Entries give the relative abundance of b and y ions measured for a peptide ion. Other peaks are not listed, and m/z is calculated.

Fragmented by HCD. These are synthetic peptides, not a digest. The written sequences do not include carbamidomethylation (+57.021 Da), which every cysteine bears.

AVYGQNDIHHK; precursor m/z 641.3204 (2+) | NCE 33
147.113 14 y(1)
171.113 39 b(2)
284.172 46 y(2)
334.176 7 b(3)
391.198 5 b(4)
421.231 44 y(3)
446.225 7 y(7)++
474.736 34 y(8)++
534.315 23 y(4)
556.268 96 y(9)++
605.802 6 y(10)++
633.299 3 b(6)
649.342 13 y(5)
763.385 41 y(6)
861.410 4 b(8)
891.443 19 y(7)
948.465 100 y(8)
998.469 6 b(9)
1111.528 79 y(9)
1135.528 3 b(10)

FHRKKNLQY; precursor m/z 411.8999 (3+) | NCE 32
182.081 100 y(1)
285.135 38 b(2)
285.169 3 b(4)++
349.216 11 b(5)++
397.232 24 y(6)++
406.238 35 b(6)++
441.236 10 b(3)
462.780 57 b(7)++
526.809 23 b(8)++
543.812 8 y(8)++
569.331 11 b(4)
697.426 12 b(5)
793.457 3 y(6)
811.469 8 b(6)

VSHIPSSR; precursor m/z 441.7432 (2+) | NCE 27
175.119 3 y(1)
187.108 3 b(2)
324.167 33 b(3)
348.693 34 y(6)++
392.209 22 y(7)++
437.251 12 b(4)
446.236 100 y(4)
559.320 27 y(5)
696.379 7 y(6)
783.411 2 y(7)

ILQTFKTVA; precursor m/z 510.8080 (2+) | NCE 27
189.123 9 y(2)
227.175 81 b(2)
290.171 3 y(3)
355.234 23 b(3)
397.724 22 y(7)++
416.750 7 b(7)++
418.266 18 y(4)
454.266 15 y(8)++
456.282 5 b(4)
466.284 3 b(8)++
565.334 25 y(5)
603.350 4 b(5)
666.382 66 y(6)
731.445 5 b(6)
794.441 100 y(7)
832.493 37 b(7)
907.525 24 y(8)
931.561 6 b(8)

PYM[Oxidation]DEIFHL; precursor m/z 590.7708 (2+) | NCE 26
132.102 2 y(1)
261.123 49 b(2)
269.161 64 y(2)
408.159 28 b(3)
416.229 29 y(3)
460.713 6 y(7)++
523.186 21 b(4)
525.224 92 b(8)++
529.313 13 y(4)
542.244 35 y(8)++
652.228 25 b(5)
658.356 18 y(5)
765.312 30 b(6)
773.383 40 y(6)
912.381 47 b(7)
920.418 100 y(7)
1049.440 2 b(8)
1083.482 60 y(8)

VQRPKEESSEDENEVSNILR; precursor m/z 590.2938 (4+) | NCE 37
175.119 22 y(1)
228.134 9 b(2)
288.203 14 y(2)
384.235 19 b(3)
401.287 9 y(3)
434.238 2 b(7)++
477.754 3 b(8)++
515.330 16 y(4)
521.270 4 b(9)++
553.248 4 b(14)+++
585.791 5 b(10)++
594.796 2 y(10)++
602.362 100 y(5)
609.383 3 b(5)
643.305 36 b(11)++
701.430 32 y(6)
707.826 12 b(12)++
738.426 3 b(6)
764.847 20 b(13)++
829.369 10 b(14)++
830.473 5 y(7)
867.468 4 b(7)
954.500 4 b(8)
1041.532 2 b(9)
1170.575 4 b(10)
1285.602 4 b(11)
1414.645 2 b(12)

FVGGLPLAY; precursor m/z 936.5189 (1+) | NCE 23
361.187 2 b(4)
463.255 100 y(4)
474.271 14 b(5)
571.324 3 b(6)
576.339 2 y(5)
684.408 8 b(7)
690.382 3 y(7)
755.445 17 b(8)

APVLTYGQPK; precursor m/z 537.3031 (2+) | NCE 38
147.113 9 y(1)
169.097 98 b(2)
244.166 100 y(2)
268.166 36 b(3)
372.224 3 y(3)
381.250 8 b(4)
429.246 25 y(4)
453.258 2 y(8)++
482.297 2 b(5)
501.785 6 y(9)++
592.309 33 y(5)
693.357 65 y(6)
806.441 77 y(7)
905.509 34 y(8)
1002.562 3 y(9)

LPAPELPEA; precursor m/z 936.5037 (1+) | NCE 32
211.144 27 b(2)
282.181 14 b(3)
316.150 100 y(3)
379.234 12 b(4)
429.234 30 y(4)
508.277 82 b(5)
621.361 91 b(6)
655.330 47 y(6)

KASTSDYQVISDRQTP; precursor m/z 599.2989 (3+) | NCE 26
116.071 67 y(1)
217.118 12 y(2)
377.174 9 b(7)++
408.714 13 y(7)++
441.204 41 b(8)++
458.248 4 y(8)++
490.738 22 b(9)++
501.278 5 y(4)
590.278 58 b(6)
590.796 17 b(11)++
616.305 18 y(5)
703.337 100 y(6)
726.360 7 b(13)++
753.341 28 b(7)
790.389 19 b(14)++
816.421 73 y(7)
840.913 98 b(15)++
881.400 76 b(8)
915.489 32 y(8)
980.468 63 b(9)

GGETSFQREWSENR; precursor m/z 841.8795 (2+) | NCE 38
115.050 20 b(2)
175.119 75 y(1)
244.093 32 b(3)
289.162 100 y(2)
345.140 15 b(4)
418.204 10 y(3)
432.173 8 b(5)
488.733 8 y(7)++
505.237 32 y(4)
552.763 5 y(8)++
579.241 5 b(6)
626.297 8 y(9)++
669.813 8 y(10)++
691.316 48 y(5)
720.337 35 y(11)++
820.358 52 y(6)
863.401 15 b(8)
992.443 18 b(9)
1178.522 10 b(10)
1265.555 10 b(11)
1394.597 25 b(12)
1508.640 15 b(13)

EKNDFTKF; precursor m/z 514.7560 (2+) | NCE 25
166.086 100 y(1)
258.145 10 b(2)
294.181 42 y(2)
372.188 11 b(3)
395.229 23 y(3)
432.217 58 b(7)++
450.235 42 y(7)++
487.215 15 b(4)
542.297 34 y(4)
634.283 11 b(5)
657.324 22 y(5)
735.331 29 b(6)
771.367 83 y(6)
863.426 31 b(7)